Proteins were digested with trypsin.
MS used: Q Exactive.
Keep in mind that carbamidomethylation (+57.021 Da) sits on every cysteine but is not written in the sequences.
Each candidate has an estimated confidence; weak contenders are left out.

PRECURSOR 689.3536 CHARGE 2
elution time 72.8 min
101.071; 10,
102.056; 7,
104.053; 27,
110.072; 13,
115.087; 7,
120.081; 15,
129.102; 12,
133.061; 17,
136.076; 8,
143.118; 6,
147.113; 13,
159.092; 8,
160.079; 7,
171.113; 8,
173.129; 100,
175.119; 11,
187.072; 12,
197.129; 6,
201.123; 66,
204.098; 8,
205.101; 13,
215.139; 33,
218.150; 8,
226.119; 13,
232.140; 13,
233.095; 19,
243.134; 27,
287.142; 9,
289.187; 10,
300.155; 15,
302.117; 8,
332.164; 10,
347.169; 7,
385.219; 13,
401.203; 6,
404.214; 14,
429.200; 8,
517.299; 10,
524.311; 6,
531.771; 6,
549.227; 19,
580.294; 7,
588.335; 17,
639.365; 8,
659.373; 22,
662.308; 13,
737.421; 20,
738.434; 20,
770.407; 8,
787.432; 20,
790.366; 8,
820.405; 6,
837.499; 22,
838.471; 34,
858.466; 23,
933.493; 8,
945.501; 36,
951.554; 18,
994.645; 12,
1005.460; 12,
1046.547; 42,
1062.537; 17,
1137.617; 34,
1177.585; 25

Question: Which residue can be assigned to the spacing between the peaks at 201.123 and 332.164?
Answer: Observed difference: 131.041. Matching residue: methionine (M). Residue mass: 131.040.

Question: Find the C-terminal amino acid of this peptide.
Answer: K = lysine.

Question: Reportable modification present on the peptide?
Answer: No modifications to list.

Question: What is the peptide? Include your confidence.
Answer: SIMTSAQAALDAAK [99%]

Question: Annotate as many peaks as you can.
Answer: 147.113 y1 | 218.150 y2 | 289.187 y3 | 404.214 y4 | 517.299 y5 | 588.335 y6 | 659.373 y7 | 787.432 y8 | 858.466 y9 | 945.501 y10 | 1046.547 y11 | 1177.585 y12 | 201.123 b2 | 332.164 b3 | 129.102 y1-H2O | 770.407 y8-NH3 | 580.294 y12-H2O++ | 173.129 a2 | 187.072 internal-DA | 205.101 internal-MT-CO | 233.095 internal-MT | 300.155 internal-ALD | 101.071 Q immonium | 104.053 M immonium

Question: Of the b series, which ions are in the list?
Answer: b2 and b3.

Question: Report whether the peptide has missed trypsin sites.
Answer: No.

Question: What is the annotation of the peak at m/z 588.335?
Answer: The peak at m/z 588.335 is the ion y6, which here means the last 6 residues (ALDAAK), charge 1+.